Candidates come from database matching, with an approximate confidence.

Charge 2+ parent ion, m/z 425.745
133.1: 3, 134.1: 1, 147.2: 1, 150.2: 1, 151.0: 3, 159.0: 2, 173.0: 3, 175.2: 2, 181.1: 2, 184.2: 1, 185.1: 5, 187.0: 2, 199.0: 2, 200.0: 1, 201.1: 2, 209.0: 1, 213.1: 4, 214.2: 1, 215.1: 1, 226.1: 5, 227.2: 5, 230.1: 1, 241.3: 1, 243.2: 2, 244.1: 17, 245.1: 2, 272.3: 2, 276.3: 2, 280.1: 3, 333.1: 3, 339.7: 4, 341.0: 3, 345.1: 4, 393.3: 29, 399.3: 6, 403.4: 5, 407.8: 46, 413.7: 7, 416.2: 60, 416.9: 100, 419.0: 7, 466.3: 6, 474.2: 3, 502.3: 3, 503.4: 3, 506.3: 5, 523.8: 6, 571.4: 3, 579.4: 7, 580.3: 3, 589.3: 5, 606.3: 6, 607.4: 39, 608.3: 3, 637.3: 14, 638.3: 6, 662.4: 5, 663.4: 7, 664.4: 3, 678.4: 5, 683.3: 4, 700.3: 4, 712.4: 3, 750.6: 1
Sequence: DQTILEK(+4), 99%
Mods: a SILAC label on K7; Formula: C36H59[2H]4N9O14; Calculated monoisotopic mass: 849.4746 Da; Share of listed intensity explained: 47%; Bond coverage: 5 of 6; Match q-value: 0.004; Protein: Protein FAM76B (FAM76B, Q5HYJ3); Protein positions: 267-273; Organism: Homo sapiens; Measured neutral mass: 849.475 Da
Annotated peaks: 151.0 -> y1, 280.1 -> y2, 393.3 -> y3, 506.3 -> y4, 607.4 -> y5, 244.1 -> b2, 345.1 -> b3, 571.4 -> b5, 700.3 -> b6, 133.1 -> y1-H2O, 589.3 -> y5-H2O, 226.1 -> b2-H2O, 227.2 -> b2-NH3, 683.3 -> b6-NH3, 416.9 -> p-H2O^2, 608.3 -> y5 isotope

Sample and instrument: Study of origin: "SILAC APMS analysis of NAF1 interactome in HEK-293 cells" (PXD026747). Taxonomy: Homo sapiens. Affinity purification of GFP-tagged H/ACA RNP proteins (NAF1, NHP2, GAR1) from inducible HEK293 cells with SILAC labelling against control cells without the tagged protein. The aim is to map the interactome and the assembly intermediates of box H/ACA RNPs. Experimental condition: strain: Flp-In T-REx 293; material: cells; time: 3 h induction. Enzymatic digestion was performed using trypsin. Instrument = LTQ Orbitrap Elite. Fragments were measured at unit resolution, so match them within 0.5 m/z.